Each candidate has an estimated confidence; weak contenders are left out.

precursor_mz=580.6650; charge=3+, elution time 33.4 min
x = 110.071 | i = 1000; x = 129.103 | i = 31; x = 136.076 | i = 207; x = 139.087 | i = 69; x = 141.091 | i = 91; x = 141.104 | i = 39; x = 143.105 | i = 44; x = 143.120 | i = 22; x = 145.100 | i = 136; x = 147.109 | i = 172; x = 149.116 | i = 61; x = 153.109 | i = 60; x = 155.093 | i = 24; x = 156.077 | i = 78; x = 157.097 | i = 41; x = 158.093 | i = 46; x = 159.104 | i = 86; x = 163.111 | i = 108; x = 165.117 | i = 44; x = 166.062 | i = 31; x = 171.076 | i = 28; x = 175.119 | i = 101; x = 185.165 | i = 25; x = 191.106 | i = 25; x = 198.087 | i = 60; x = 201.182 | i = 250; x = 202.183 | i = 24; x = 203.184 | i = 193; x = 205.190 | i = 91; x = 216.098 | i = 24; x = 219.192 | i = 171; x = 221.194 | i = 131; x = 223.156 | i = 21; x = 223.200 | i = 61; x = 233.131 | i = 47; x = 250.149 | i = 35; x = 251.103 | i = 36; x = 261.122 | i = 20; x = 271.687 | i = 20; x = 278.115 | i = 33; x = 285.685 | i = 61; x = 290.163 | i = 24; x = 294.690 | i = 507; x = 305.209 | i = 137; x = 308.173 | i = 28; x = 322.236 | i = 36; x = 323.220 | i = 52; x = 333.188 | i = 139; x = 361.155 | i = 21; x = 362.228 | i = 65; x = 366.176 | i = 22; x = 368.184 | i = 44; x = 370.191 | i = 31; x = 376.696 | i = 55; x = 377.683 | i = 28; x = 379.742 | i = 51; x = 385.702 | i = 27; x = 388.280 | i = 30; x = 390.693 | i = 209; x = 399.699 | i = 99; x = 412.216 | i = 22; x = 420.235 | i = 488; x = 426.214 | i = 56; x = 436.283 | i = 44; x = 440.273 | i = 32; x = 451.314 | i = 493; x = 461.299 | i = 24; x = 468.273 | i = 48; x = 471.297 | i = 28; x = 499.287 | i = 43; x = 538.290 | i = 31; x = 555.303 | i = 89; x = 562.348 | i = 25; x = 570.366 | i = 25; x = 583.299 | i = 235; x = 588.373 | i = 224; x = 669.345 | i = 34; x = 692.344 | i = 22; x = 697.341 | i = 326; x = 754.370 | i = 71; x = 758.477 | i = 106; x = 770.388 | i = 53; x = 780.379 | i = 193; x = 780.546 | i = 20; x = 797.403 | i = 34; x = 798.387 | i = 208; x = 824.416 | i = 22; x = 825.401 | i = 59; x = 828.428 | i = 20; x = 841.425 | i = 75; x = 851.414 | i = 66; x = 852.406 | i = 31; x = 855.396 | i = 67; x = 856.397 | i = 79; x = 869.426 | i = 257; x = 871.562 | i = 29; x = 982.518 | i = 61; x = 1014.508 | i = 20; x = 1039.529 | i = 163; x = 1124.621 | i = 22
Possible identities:
1) (+304.21)-DYNTALGLHK(+304.21)	0.99
PTMs: an iTRAQ 8-plex tag on the N-terminus and an iTRAQ 8-plex tag on K10
Error: -5.5 ppm
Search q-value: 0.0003
Neutral mass: 1738.973 Da
Interpreted peaks:
451.314,y1
588.373,y2
294.690,y2^2
758.477,y4
379.742,y4^2
871.562,y5
436.283,y5^2
420.235,b1
583.299,b2
697.341,b3
798.387,b4
869.426,b5
1039.529,b7
570.366,y2-H2O
780.379,b4-H2O
851.414,b5-H2O
852.406,b5-NH3
555.303,a2
669.345,a3
770.388,a4
841.425,a5
198.087,int(NT-H2O)
216.098,int(NT)
110.071,imm(H)
136.076,imm(Y)
305.209,intact tag

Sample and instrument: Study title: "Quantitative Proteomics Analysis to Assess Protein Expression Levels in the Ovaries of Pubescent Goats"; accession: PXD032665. Organism: Capra hircus. Sample conditions: strain: Anhui white goat; material: ovary; itraq mix: prepubertal and pubertal ovaries. Digestion: trypsin. The instrument in this experiment was Q Exactive HF.